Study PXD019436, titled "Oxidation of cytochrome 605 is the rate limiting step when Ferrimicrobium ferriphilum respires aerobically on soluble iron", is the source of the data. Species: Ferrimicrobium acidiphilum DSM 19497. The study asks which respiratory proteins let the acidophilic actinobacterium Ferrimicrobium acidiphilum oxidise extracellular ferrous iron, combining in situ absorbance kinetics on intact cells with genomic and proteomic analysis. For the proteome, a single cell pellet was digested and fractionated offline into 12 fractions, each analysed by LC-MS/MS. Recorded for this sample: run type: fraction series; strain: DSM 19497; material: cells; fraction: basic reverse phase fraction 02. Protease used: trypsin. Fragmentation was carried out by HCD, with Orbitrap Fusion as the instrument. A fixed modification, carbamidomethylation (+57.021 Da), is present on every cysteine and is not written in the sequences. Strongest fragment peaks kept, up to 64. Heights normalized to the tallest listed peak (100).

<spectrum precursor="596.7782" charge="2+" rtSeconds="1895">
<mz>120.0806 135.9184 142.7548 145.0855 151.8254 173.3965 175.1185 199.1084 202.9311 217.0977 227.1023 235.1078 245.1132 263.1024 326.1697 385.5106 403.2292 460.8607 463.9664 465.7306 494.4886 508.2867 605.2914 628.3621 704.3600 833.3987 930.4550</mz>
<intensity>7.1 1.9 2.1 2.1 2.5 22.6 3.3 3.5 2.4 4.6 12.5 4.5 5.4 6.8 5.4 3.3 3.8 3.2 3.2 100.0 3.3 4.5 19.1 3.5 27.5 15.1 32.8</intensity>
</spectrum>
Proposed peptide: FDPEVSDLDR
Match confidence: 99%
Runners-up: none
PTMs: none; Elemental formula: C51H77N13O20; Monoisotopic mass: 1191.5408 Da; Matched intensity: 79%; Cleavages seen: 6 of 9; Protein's organism: Ferrimicrobium acidiphilum
Assigned peaks: 175.1185 is y_1 | 403.2292 is y_3 | 605.2914 is y_5 | 704.3600 is y_6 | 833.3987 is y_7 | 930.4550 is y_8 | 465.7306 is y_8 2+ | 263.1024 is b_2 | 235.1078 is a_2 | 199.1084 is internal PE-CO | 227.1023 is internal PE | 326.1697 is internal PEV | 120.0806 is imm F